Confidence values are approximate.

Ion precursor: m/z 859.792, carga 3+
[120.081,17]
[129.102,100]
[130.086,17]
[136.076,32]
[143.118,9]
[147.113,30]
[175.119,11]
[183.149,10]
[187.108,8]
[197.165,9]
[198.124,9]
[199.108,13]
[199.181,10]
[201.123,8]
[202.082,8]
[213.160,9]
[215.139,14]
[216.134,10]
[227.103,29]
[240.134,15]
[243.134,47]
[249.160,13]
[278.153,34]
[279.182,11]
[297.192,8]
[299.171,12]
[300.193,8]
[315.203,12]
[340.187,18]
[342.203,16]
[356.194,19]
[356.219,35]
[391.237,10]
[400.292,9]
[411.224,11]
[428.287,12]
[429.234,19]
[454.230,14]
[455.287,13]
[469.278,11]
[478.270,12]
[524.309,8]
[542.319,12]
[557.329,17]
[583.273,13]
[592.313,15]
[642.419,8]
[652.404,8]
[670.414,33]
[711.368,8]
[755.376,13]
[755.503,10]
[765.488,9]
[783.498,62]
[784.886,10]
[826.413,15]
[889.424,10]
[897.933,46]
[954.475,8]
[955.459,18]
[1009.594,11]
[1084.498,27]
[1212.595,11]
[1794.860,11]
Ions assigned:
129.102,y1-18
130.086,y1-17
136.076,imm Y
147.113,y1
187.108,internal SV
198.124,b2-18
199.108,b2-17
201.123,internal SL
202.082,internal NS
213.160,internal VL
215.139,internal LE-28
216.134,b2
227.103,internal PE
243.134,internal LE
278.153,y2
297.192,b3-18
300.193,internal SVL
315.203,b3
340.187,internal IPE
342.203,internal VLE
356.219,internal LEL
391.237,y3
400.292,a4
428.287,b4
429.234,internal SVLE
454.230,internal PELN
455.287,internal VLEL
478.270,y4
557.329,b5
583.273,internal PELNE
592.313,y5
642.419,a6
652.404,b6-18
670.414,b6
711.368,internal PELNEK
755.376,y6
755.503,a7
765.488,b7-18
783.498,b7
784.886,y13^2+
826.413,y7
889.424,y15-17^2+
897.933,y15^2+
954.475,y16^2+
955.459,y8
1009.594,b9
1084.498,y9
1212.595,y10
1794.860,y15
Candidates: {"KSVLELIPELNEKEEAYNSLMK": "very high"}
PTMs: none
Theoretical neutral mass: 2576.3408 Da
Explained intensity: 84%
Bond coverage: 17 of 21
Protein match: Leucine-rich PPR motif-containing protein, mitochondrial (LRPPRC, P42704)
Protein positions: 1305-1326
Order taken from the database: K1-S2, P8-E9, L10-E12

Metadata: Organism(s): Homo sapiens. The sample: clinical group: histologically normal; time: fetal; material: liver; extract: basic reversed-phase peptide fractionation; method: basic reversed-phase fractionation, LTQ Orbitrap Elite; fraction: 23. These are HCD spectra.